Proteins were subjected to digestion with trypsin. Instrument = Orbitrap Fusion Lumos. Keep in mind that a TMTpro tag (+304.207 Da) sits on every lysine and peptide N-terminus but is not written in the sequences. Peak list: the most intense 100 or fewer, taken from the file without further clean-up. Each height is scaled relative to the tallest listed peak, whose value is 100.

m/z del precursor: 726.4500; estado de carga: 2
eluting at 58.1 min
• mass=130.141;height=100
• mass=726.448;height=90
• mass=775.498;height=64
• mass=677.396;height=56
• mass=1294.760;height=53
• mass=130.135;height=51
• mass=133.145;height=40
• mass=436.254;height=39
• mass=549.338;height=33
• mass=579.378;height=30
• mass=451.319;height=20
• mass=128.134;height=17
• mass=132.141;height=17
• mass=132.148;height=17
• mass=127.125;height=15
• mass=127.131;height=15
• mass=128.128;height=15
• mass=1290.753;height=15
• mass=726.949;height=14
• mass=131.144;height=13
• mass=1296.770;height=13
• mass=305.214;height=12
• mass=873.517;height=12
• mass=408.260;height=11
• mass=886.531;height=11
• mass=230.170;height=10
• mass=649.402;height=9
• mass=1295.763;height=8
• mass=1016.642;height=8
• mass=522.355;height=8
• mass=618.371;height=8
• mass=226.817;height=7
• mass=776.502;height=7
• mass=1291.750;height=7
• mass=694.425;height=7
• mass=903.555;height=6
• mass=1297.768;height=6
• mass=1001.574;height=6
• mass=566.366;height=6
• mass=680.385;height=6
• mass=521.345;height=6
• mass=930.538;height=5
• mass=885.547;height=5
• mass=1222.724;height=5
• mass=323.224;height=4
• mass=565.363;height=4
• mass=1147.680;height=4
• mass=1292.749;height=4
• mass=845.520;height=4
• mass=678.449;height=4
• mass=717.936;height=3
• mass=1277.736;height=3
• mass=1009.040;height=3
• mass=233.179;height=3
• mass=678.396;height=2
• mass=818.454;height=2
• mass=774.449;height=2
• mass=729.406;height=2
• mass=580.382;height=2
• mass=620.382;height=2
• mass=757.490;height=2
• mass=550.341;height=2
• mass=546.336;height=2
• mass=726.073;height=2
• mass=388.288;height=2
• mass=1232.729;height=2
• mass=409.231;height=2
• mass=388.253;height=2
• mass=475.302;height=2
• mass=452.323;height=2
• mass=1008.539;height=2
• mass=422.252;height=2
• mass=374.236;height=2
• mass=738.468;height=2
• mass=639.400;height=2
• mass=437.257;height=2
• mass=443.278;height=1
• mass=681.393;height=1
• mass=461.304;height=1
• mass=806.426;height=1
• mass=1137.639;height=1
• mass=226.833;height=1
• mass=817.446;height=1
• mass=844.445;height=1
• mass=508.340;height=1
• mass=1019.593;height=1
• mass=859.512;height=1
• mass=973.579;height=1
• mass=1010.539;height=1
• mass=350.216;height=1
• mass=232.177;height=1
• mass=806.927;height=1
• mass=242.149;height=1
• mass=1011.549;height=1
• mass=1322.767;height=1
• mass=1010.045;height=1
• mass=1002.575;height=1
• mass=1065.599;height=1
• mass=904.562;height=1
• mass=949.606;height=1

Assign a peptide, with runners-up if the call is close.
MIQPVGAK
Chance of being right: 0.99
Also possible: nothing close

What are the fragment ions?
tag reporter = 127.125; tag reporter = 127.131; tag reporter = 128.128; tag reporter = 128.134; tag reporter = 130.135; tag reporter = 130.141; tag reporter = 131.144; tag reporter = 132.141; tag reporter = 132.148; tag reporter = 133.145; int(IQ) = 242.149; whole tag = 305.214; y5++ = 388.253; a1 = 408.260; b1 = 436.254; b1 13C = 437.257; y1 = 451.319; y1 13C = 452.323; a2 = 521.345; y2 = 522.355; b2 = 549.338; b2 13C = 550.341; y3 = 579.378; y3 13C = 580.382; a3 = 649.402; b3 = 677.396; b3 13C = 678.396; y4 = 678.449; p-NH3++ = 717.936; p++ = 726.448; p++ 13C = 726.949; b4 = 774.449; y5 = 775.498; y5 13C = 776.502; a5 = 845.520; b5 = 873.517; y6-NH3 = 886.531; y6 = 903.555; y6 13C = 904.562; b6 = 930.538; a7 = 973.579; b7 = 1001.574; b7 13C = 1002.575; y7 = 1016.642

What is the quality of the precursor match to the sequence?
Using the theoretical m/z of 726.4486, one obtains an error of +1.9 ppm.

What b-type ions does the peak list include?
b1, b2, b3, b4, b5, b6 and b7.